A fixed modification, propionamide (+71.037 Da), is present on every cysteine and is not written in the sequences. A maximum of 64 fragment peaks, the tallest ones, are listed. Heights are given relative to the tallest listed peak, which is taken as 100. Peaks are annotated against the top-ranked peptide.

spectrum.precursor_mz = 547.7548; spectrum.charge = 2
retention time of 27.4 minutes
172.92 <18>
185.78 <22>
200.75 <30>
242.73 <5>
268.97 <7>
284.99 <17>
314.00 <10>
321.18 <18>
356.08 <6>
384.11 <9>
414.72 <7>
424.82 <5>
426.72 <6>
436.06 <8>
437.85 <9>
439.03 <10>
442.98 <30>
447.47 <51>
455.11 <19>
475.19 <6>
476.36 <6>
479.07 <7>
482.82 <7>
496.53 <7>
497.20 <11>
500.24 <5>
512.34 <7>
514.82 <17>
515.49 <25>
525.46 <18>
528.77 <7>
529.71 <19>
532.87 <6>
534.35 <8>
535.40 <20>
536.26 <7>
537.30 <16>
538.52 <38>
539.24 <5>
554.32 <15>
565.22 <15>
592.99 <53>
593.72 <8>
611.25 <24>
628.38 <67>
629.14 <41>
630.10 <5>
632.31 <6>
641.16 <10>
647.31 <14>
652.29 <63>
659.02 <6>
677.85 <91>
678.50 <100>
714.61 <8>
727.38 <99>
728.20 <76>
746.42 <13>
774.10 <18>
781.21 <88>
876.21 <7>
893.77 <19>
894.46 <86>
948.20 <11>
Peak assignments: y6 781.21, y7 894.46, y5 652.29, y7(2+) 447.47, p-H2O(2+) 538.52, b4 442.98, a2 172.92, y2 321.18, b7 774.10, y4 565.22, b8 948.20, b3 314.00, b6-H2O 641.16, y3 436.06, b5-H2O 512.34, y7-H2O 876.21
Possible sequences:
#1 SLLESEDCK (0.99)
PTMs: only the fixed ones
Elemental formula: C44H75N11O19S
Explained intensity: 33%
Backbone bonds with an ion: 7 of 8
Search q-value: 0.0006

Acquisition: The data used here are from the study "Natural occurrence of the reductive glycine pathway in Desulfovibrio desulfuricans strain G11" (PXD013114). Source species: Desulfovibrio falkowii. Conditions of this sample: strain: G11 (DSM 7057); material: cells; medium: heterotrophic (acetate/H2/CO2/sulphate); time: late exponential phase. Cleavage enzyme: trypsin. Data were collected with CID fragmentation on LTQ Orbitrap. Low-resolution MS/MS; allow 0.5 m/z on fragment masses.